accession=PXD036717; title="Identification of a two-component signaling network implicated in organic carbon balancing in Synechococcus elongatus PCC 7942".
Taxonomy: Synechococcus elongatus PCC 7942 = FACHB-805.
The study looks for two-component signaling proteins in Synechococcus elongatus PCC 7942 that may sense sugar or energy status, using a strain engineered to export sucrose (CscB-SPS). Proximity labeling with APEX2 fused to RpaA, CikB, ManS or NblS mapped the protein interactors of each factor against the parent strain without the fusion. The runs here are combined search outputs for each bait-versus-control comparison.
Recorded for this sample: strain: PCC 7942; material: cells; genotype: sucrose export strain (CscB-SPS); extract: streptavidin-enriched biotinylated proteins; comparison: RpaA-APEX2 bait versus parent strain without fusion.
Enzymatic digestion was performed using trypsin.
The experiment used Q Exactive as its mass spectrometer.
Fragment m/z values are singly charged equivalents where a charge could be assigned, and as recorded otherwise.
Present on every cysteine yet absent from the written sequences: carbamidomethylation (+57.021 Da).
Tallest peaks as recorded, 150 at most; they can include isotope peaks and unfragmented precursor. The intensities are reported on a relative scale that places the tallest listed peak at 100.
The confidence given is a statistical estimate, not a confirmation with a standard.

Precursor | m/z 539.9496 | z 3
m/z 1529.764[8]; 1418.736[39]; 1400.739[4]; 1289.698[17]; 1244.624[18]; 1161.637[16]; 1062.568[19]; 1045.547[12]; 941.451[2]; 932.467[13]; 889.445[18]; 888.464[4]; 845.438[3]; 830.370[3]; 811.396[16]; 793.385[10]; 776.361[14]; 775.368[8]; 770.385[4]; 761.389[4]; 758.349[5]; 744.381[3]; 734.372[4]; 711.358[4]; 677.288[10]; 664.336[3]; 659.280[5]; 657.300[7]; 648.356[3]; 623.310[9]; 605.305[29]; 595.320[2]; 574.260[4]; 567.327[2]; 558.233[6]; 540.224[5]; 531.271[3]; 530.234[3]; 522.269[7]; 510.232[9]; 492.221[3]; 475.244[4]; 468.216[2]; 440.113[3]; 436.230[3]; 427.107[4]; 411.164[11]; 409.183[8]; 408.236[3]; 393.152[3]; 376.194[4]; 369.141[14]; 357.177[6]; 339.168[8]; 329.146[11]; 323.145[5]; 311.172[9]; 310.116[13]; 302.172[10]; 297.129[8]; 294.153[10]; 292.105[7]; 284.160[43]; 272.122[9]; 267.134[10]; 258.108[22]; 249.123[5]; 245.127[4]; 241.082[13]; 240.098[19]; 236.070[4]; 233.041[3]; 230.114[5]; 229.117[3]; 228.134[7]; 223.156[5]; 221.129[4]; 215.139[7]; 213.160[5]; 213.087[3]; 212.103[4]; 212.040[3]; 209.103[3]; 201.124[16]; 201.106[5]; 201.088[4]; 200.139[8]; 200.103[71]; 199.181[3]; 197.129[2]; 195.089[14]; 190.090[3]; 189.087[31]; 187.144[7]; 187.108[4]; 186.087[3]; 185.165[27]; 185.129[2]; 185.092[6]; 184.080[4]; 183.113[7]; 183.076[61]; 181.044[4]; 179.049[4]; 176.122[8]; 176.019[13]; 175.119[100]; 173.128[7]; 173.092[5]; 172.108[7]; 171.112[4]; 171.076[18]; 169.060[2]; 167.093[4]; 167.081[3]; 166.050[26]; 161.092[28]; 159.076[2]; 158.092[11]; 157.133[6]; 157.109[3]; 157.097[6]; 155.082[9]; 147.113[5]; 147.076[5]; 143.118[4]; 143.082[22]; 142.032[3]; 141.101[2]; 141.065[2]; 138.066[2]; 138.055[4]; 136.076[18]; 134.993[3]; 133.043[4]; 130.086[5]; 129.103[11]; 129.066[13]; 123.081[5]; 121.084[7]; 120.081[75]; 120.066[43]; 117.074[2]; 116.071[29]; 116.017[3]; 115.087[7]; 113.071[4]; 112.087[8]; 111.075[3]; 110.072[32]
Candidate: AQEQVLSTRPFADR
Conf.: 99%
Not ruled out: -
Intensity explained: 40%
Backbone bonds with an ion: 7 of 13
Neutral mass: 1616.827 Da
Order not fixed by the main ion series: A1-Q2, S7-R9, P10-D13
Fragment annotation: [(175.119, "y1"), (605.305, "y5"), (475.244, "y8(2+)"), (1062.568, "y9"), (1161.637, "y10"), (1289.698, "y11"), (1418.736, "y12"), (200.103, "b2"), (329.146, "b3"), (157.109, "y1-H2O"), (158.092, "y1-NH3"), (294.153, "y5-H2O(2+)"), (744.381, "y6-NH3"), (932.467, "y8-NH3"), (1045.547, "y9-NH3"), (1400.739, "y12-H2O"), (1529.764, "y13-NH3"), (183.076, "b2-NH3"), (172.108, "a2"), (284.160, "int(LST-H2O)"), (302.172, "int(LST)"), (339.168, "int(EQV-H2O)"), (357.177, "int(EQV)"), (112.087, "imm. R-NH3"), (120.081, "imm. F"), (121.084, "imm. F+i"), (176.122, "y1+i"), (184.080, "b2-NH3+i"), (201.106, "b2+i")]